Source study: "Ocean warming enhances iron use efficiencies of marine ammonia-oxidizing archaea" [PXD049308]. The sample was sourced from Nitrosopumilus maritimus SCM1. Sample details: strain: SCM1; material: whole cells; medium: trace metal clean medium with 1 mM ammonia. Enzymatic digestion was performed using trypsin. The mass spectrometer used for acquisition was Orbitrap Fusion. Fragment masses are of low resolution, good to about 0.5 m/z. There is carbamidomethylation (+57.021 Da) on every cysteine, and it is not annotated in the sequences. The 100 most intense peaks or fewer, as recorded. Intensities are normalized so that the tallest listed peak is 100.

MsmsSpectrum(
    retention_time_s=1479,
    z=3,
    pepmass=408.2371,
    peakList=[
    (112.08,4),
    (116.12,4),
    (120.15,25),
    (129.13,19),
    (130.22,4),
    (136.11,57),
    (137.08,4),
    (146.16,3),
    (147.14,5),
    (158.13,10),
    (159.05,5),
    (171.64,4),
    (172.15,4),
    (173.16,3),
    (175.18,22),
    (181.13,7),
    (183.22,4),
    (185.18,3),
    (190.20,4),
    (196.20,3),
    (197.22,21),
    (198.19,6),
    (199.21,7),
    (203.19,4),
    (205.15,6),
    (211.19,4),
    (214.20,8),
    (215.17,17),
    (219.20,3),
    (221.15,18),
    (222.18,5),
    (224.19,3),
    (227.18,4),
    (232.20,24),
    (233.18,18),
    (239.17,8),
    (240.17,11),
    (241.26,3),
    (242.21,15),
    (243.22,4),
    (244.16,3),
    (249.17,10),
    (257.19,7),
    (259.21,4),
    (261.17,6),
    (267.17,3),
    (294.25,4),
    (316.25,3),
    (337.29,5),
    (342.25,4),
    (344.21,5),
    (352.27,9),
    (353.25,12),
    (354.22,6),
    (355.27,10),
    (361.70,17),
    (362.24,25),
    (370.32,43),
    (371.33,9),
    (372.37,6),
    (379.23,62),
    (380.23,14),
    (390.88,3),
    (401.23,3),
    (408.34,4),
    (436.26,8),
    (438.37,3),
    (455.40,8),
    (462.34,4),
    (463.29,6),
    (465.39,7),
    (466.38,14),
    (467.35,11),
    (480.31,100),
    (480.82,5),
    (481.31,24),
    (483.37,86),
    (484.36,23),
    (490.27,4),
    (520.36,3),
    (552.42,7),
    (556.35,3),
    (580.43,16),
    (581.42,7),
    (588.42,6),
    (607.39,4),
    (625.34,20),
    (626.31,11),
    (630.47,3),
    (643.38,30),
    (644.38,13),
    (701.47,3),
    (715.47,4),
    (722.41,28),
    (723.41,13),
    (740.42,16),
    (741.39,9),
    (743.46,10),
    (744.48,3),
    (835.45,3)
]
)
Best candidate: KQILPYTFGR, probability 99%
PTMs: none | Calculated mass: 1221.6870 Da | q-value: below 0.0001 | Observed mass: 1221.689 Da
Fragment assignments:
y1	175.18
y2	232.20
y3	379.23
y4	480.31
y5	643.38
y6	740.42
b2	257.19
b2^2	129.13
b3	370.32
b4	483.37
b4^2	242.21
b5	580.43
b6	743.46
y1-NH3	158.13
y2-H2O	214.20
y2-NH3	215.17
y4-H2O	462.34
y4-NH3	463.29
y5-H2O	625.34
y6-H2O	722.41
b2-H2O	239.17
b2-NH3	240.17
b3-H2O	352.27
b3-NH3	353.25
b4-H2O	465.39
b4-NH3	466.38
a3	342.25
a4	455.40
F immonium	120.15
Y immonium	136.11
b3 M+1	371.33
y3 M+1	380.23
b4 M+1	484.36
b5 M+1	581.42
y5 M+1	644.38
y6-H2O M+1	723.41
y6 M+1	741.39
b6 M+1	744.48